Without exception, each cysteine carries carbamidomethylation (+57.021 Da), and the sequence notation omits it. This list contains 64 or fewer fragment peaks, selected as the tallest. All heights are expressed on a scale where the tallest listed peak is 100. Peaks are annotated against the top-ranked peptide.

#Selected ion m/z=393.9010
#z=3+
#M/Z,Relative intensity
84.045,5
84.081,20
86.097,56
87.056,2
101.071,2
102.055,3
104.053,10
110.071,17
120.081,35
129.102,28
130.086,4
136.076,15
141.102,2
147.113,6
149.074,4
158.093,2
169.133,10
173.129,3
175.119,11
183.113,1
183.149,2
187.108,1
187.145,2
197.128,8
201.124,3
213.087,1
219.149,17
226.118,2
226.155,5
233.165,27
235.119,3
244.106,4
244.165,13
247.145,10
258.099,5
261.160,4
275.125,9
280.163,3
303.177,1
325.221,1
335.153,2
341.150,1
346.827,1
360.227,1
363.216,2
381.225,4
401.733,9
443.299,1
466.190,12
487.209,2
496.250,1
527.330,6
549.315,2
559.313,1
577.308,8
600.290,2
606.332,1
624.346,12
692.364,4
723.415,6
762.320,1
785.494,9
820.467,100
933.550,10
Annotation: 147.11 (y1) | 244.17 (y2) | 381.23 (y3) | 496.25 (y4) | 624.35 (y5) | 723.42 (y6) | 820.47 (y7) | 933.55 (y8) | 247.15 (b2) | 360.23 (b3) | 129.10 (y1-H2O) | 130.09 (y1-NH3) | 226.16 (y2-H2O) | 363.22 (y3-H2O) | 606.33 (y5-H2O) | 401.73 (y7-H2O²⁺) | 219.15 (a2) | 169.13 (int PV-CO) | 197.13 (int PV) | 233.17 (int FI-CO) | 235.12 (int HP) | 261.16 (int FI) | 325.22 (int PVK) | 577.31 (int PVKDH) | 84.08 (imm K-NH3) | 86.10 (imm L/I) | 110.07 (imm H) | 120.08 (imm F)
Best hit: VFIPVKDHPK - very strong
Mass error: -0.0 ppm
Cleavages seen: 8 of 9
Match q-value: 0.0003
Source protein: K Homology domain-containing protein (NEMVEDRAFT_v1g96060, A7RWI4)
Neutral mass: 1178.681 Da

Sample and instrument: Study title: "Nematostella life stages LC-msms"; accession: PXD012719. The biological material was derived from Nematostella vectensis. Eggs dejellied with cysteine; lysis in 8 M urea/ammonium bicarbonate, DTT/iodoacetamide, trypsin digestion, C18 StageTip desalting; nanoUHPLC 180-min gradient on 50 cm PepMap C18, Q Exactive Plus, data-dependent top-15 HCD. Digestion enzyme: trypsin. Fragments with a clear isotope pattern were recalculated as singly charged ions.